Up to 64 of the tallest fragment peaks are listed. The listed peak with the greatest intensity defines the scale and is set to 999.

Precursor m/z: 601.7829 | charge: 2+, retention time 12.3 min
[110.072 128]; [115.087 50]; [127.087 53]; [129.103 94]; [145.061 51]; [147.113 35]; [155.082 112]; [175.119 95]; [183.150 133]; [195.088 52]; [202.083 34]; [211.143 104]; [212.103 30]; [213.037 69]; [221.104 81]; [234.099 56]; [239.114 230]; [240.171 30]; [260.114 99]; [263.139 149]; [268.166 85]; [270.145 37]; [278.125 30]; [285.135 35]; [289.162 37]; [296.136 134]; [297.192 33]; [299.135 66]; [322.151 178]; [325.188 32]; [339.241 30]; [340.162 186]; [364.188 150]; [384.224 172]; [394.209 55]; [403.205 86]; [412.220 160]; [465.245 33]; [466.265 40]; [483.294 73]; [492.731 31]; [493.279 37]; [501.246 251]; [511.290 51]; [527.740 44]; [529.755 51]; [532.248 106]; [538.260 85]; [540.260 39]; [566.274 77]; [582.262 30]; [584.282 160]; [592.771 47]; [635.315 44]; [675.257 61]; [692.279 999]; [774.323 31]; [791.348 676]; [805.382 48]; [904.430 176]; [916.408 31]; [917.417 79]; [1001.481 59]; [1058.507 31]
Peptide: SGGPLVC(+57.02)ENNR
Confidence: very strong, 99%
Mods: carbamidomethylation on C7; Elemental formula: C47H79N17O18S; Mass error: +0.2 ppm; Cleavages seen: 9 of 10; Source protein: chymotrypsin (ctrb.1, Q7SX97); Species: Danio rerio; Observed mass: 1201.551 Da
Fragment ions:
int(GP-CO)	127.087
b2	145.061
int(GP)	155.082
y1	175.119
int(PL-CO)	183.150
b3	202.083
int(PL)	211.143
int(GGP)	212.103
int(GPL)	268.166
y2	289.162
b4	299.135
int(GGPL)	325.188
a5	384.224
b5-H2O	394.209
y3	403.205
b5	412.220
a6	483.294
y8-NH3++	492.731
b6-H2O	493.279
y8++	501.246
b6	511.290
y9++	529.755
y4	532.248
y5-NH3	675.257
y5	692.279
y6-NH3	774.323
y6	791.348
y7	904.430
y8	1001.481
y9	1058.507

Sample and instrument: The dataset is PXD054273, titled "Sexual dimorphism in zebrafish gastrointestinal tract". The specimen is from Danio rerio. Sample details: material: gastrointestinal tract. Cleaved with trypsin. How were the spectra acquired? On Q Exactive HF, using HCD.